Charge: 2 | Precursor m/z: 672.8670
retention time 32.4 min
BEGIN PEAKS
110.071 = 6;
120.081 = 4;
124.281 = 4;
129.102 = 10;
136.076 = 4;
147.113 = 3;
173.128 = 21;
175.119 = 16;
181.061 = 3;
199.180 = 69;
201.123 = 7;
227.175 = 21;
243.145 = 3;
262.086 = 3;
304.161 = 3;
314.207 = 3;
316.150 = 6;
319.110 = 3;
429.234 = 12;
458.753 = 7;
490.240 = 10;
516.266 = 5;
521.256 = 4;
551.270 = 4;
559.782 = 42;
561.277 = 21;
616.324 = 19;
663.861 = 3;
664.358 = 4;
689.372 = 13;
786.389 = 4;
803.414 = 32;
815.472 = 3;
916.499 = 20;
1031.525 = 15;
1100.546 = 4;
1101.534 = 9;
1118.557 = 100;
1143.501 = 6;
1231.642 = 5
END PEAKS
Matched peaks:
1118.557: y(9)
199.180: a(2)
559.782: y(9)^2
803.414: y(6)
227.175: b(2)
561.277: y(4)
173.128: internal IS-CO
916.499: y(7)
616.324: y(10)^2
175.119: y(1)
1031.525: y(8)
689.372: y(5)
429.234: b(4)
490.240: y(3)
1101.534: y(9)-NH3
458.753: y(7)^2
201.123: internal IS
316.150: internal ISD
516.266: y(8)^2
1231.642: y(10)
664.358: parent-NH3^2
551.270: y(9)-NH3^2
1100.546: y(9)-H2O
786.389: y(6)-NH3
304.161: y(2)
314.207: b(3)
663.861: parent-H2O^2
243.145: internal NK
Top candidate: LISDINKAWER (confidence 0.99)
Modified residues: none | Calculated monoisotopic mass: 1343.7197 Da | Mass error: -0.2 ppm | Cleavages seen: 10 of 10 | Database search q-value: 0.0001 | Observed mass: 1343.719 Da | Residues the ladder does not order: none

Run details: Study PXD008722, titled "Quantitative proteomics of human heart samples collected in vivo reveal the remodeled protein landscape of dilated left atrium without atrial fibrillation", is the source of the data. Taxonomy: Homo sapiens. Recorded for this sample: material: right atrium biopsy; clinical group: mitral valve regurgitation; fraction: 5. Proteins were proteolysed with trypsin. Measured on Q Exactive (HCD).